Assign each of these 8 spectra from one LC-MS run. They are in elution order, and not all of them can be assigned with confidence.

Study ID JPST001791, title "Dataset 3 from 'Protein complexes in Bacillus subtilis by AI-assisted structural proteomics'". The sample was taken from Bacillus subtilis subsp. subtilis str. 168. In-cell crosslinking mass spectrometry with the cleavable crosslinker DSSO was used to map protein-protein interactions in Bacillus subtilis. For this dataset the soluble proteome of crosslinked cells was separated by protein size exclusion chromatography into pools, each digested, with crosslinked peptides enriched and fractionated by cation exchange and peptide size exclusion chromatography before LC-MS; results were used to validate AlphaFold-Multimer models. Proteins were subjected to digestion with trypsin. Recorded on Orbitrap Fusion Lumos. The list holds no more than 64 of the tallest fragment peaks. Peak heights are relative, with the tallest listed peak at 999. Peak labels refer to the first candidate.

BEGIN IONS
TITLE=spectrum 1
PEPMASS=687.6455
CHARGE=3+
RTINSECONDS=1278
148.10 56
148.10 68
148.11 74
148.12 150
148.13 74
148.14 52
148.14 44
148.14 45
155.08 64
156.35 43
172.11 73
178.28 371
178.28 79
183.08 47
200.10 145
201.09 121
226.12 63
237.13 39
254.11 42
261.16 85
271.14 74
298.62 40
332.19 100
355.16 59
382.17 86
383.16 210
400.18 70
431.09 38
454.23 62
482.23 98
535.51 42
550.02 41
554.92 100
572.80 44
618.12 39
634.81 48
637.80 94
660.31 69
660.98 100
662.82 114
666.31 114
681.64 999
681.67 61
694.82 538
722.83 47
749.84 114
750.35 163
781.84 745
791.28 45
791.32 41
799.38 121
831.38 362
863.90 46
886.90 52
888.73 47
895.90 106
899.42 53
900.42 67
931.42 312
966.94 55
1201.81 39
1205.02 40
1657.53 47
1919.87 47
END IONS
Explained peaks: y3 (261.16) | y4 (332.19) | y14 2+ (637.80) | y15 2+ (666.31) | y16 2+ (694.82) | y17 2+ (781.84) | y18 2+ (831.38) | y19 2+ (895.90) | y20 2+ (931.42) | y21 2+ (966.94) | b2 (200.10) | b3 (271.14) | b4 (400.18) | y16-CH4SO 2+ (662.82) | y17-CH4SO 2+ (749.84) | y18-CH4SO 2+ (799.38) | y19-CH4SO 2+ (863.90) | y19-H2O 2+ (886.90) | y20-CH4SO 2+ (899.42) | b2-NH3 (183.08) | b3-NH3 (254.11) | b4-H2O (382.17) | b4-NH3 (383.16) | b5-NH3 (482.23) | a2 (172.11) | prec-H2O 3+ (681.64) | internal-AE (201.09) | y17-CH4SO 2+ isotope (750.35)
Matches: {"QAAEVC[+71.0371]GGGGGGRPDM[+15.9949]AQAGGK": "90%"}

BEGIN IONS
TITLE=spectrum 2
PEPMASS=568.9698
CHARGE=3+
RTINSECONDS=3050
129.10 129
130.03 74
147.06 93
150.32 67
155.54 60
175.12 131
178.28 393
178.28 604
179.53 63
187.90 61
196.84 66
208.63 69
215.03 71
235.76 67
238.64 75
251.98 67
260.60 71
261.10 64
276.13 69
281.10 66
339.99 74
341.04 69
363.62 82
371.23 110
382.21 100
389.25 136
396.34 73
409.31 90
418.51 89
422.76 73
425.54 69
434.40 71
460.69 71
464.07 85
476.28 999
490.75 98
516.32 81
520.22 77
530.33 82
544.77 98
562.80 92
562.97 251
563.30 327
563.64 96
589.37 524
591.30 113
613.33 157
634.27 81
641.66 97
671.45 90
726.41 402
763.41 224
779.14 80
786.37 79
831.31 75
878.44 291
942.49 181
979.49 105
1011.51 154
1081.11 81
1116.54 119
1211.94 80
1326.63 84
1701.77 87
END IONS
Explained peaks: y1 (175.12) | y3 (389.25) | y4 (476.28) | y4 2+ (238.64) | y5 (589.37) | y6 (763.41) | y6 2+ (382.21) | y7 (878.44) | y8 (979.49) | b3 (371.23) | b6 (613.33) | b7 (726.41) | b9 (942.49) | b10 (1116.54) | prec-H2O 3+ (562.97) | prec-H2O 3+ isotope (563.30)
Matches: {"KLENAGLTDC[+71.0371]ISTIR": "90%"}

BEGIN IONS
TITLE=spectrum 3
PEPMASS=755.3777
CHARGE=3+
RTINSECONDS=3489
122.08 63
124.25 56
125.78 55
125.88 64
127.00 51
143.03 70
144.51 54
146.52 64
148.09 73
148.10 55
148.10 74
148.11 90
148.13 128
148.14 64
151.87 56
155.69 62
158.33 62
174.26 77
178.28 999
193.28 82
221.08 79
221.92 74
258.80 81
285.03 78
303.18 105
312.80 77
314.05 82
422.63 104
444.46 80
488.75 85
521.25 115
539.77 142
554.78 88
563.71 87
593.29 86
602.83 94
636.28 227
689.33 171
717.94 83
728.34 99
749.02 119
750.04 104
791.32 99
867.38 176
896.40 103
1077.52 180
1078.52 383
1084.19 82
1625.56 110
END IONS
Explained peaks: y2 (303.18) | y4 (521.25) | y5 (636.28) | y7 (896.40)
Matches: {"C[+71.0371]NALGKPVITATQM[+15.9949]LDSMQR": "60%", "another sequence or form": "40%"}

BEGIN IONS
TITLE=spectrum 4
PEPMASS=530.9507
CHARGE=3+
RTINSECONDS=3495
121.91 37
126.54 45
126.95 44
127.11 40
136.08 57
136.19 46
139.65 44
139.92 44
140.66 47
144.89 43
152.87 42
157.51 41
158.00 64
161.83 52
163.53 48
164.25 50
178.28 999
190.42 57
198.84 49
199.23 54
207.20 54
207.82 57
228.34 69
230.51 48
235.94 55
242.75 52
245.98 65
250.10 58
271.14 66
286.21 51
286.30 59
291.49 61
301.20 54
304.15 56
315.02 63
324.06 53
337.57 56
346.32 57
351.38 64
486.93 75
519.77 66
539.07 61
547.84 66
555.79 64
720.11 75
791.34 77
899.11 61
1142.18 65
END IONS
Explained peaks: -
Matches: no confident match

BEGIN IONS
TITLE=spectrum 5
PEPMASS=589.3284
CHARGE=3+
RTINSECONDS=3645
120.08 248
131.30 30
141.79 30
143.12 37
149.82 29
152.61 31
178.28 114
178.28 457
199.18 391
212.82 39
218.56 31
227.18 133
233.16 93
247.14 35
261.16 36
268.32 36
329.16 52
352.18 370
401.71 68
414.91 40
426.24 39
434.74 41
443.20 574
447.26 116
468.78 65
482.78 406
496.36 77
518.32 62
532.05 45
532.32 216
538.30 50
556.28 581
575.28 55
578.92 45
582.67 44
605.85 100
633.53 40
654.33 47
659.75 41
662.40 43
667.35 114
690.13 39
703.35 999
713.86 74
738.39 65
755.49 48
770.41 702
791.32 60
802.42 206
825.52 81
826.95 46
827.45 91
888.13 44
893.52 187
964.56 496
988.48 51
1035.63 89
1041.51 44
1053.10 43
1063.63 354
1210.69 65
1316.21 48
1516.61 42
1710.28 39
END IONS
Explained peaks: -
Matches: unidentified

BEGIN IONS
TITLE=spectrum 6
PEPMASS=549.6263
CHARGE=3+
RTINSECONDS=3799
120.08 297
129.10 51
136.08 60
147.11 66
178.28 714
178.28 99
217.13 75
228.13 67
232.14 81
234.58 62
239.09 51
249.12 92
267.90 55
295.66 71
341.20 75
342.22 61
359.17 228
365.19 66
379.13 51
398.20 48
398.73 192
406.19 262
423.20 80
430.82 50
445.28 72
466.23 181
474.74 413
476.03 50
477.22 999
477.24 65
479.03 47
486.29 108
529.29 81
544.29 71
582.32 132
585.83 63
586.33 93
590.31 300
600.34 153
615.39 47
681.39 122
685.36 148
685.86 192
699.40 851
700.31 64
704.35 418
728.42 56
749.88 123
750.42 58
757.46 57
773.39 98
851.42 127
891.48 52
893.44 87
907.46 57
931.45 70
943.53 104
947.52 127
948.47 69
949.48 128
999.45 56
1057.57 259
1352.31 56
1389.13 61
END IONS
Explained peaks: y2 (232.14) | y3 (406.19) | y4 (477.22) | y5 (590.31) | y5 2+ (295.66) | y6 (704.35) | y7 (851.42) | y8 (948.47) | y8 2+ (474.74) | b6 (600.34) | b7 (699.40) | b8 2+ (398.73) | b9 (943.53) | b10 (1057.57) | b10 2+ (529.29) | b11 2+ (585.83) | y8-NH3 (931.45) | y8-NH3 2+ (466.23) | b6-H2O (582.32) | b7-H2O (681.39) | b7-H2O 2+ (341.20) | internal-NI (228.13) | internal-PFN (359.17) | Imm-F (120.08)
Matches: {"KGDIVSVPFNIAC[+71.0371]GR": "90%"}

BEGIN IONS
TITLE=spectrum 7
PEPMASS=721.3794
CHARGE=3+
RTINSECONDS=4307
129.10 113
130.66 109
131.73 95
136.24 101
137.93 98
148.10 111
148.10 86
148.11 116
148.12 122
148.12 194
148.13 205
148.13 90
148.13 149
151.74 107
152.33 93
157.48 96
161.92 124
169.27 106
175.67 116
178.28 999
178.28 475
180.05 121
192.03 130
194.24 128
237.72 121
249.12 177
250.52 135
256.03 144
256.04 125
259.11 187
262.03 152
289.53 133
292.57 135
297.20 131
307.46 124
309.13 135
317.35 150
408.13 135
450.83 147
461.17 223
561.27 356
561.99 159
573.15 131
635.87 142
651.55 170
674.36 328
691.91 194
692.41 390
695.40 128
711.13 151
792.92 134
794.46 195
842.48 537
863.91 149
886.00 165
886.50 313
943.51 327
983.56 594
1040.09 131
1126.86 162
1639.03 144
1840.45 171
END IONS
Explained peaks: y6 (561.27) | y7 (674.36) | y10 (983.56) | y14 2+ (691.91) | y17 2+ (842.48) | y18 2+ (886.00) | y19 2+ (943.51) | b2-H2O (259.11) | b4-H2O (461.17) | b15-NH3 2+ (792.92) | a2 (249.12) | y18 2+ isotope (886.50)
Matches: {"EFDSPGFITGKPLVLGGSQGR": "90%"}
Molecular formula: C97H152N26O30 | Backbone bonds with an ion: 7 of 20 | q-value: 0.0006

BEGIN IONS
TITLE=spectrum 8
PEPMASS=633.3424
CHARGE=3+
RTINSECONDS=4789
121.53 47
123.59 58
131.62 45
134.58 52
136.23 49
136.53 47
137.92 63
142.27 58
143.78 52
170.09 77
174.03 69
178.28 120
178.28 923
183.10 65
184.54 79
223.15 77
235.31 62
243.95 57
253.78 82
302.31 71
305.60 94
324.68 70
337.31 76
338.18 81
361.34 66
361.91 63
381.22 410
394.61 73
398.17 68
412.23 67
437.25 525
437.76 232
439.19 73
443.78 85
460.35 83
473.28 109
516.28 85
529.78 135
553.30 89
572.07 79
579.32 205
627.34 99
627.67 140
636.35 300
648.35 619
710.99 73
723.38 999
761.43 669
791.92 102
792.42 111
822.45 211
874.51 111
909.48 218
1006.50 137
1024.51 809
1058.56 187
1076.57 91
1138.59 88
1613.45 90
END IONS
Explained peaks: y4 (473.28) | y5 (636.35) | y6 (723.38) | y7 (822.45) | y8 (909.48) | y9 (1024.51) | b3 (338.18) | b4 (437.25) | b6 (648.35) | b6 2+ (324.68) | b7 (761.43) | b7 2+ (381.22) | b8 (874.51) | b8 2+ (437.76) | b10 (1076.57) | y9-H2O (1006.50) | b10-H2O (1058.56) | b10-H2O 2+ (529.78) | b11-H2O 2+ (579.32) | prec-H2O 3+ (627.34) | prec-NH3 3+ (627.67) | internal-PNLLD (553.30)
Matches: {"HSLVPNLLDSVSYNLAR": "99%"}
Molecular formula: C84H136N24O26 | Backbone bonds with an ion: 10 of 16 | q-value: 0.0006